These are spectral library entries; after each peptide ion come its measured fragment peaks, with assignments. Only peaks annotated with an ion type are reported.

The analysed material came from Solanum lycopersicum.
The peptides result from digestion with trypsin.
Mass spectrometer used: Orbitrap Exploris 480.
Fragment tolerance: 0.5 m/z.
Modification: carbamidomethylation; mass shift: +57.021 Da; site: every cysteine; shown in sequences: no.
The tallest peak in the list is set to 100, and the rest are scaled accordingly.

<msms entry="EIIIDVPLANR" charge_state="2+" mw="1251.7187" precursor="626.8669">
<MZ>175.16 215.15 225.14 243.11 286.13 338.18 342.22 356.18 456.24 553.32 570.31 571.29 669.42 670.45 784.37 785.49 897.54 898.59 1010.59 1011.51</MZ>
<RelativeIntensity>15.19 83.16 14.97 39.95 18.19 10.44 26.10 11.46 21.52 19.20 100.00 24.52 81.19 13.25 93.48 22.47 73.79 15.63 35.47 14.72</RelativeIntensity>
<assignment>"y1" "a2" "b2-18" "b2" "y5^2" "b3-18" "y3-18" "b3" "y4-17" "y5-17 or y10-18^2" "y5" "y5 13C" "y6" "y6 13C" "y7" "y7 13C" "y8" "y8 13C" "y9" "y9 13C"</assignment>
</msms>
Estimated confidence: very high

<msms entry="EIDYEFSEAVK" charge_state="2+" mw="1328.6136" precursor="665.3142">
<MZ>129.10 136.07 147.14 215.21 225.10 229.13 246.19 300.21 317.21 340.23 533.31 534.33 680.39 681.41 791.41 809.40 810.43 972.47 1087.48 1088.48</MZ>
<RelativeIntensity>19.57 67.63 13.70 100.00 24.02 52.15 12.93 46.04 17.63 30.22 25.98 12.07 55.57 13.45 11.71 51.37 16.54 28.42 59.91 18.99</RelativeIntensity>
<assignment>"y1-18" "imm(Y)" "y1" "a2" "b2-18" "y2-17" "y2" "y3-17" "y3" "b3-18" "y5" "y5 13C" "y6" "y6 13C" "y7-18" "y7" "y7 13C" "y8" "y9" "y9 13C"</assignment>
</msms>
Estimated confidence: very high

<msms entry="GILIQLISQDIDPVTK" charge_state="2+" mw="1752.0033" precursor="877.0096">
<MZ>129.11 143.09 171.10 230.15 248.16 284.18 369.22 397.22 444.28 445.30 497.30 508.24 525.31 559.32 638.37 672.48 787.49 915.47 1002.47 1003.48 1115.56 1116.55 1228.62 1229.65 1339.78 1340.68 1356.70 1357.69</MZ>
<RelativeIntensity>10.31 12.71 26.56 9.01 16.92 57.71 10.64 19.35 100.00 17.29 8.95 13.88 14.87 26.68 17.75 13.09 16.10 11.87 50.78 26.10 45.73 20.94 24.13 17.44 10.71 8.89 21.08 10.19</RelativeIntensity>
<assignment>"y1-18" "a2" "b2" "y2-18" "y2" "b3" "a4" "b4" "y4" "y4 13C" "a5" "b5-17" "b5" "y5" "b6" "y6" "y7" "y8" "y9" "y9 13C" "y10" "y10 13C" "y11" "y11 13C" "y12-17" "y12-17 13C" "y12" "y12 13C"</assignment>
</msms>
Estimated confidence: very high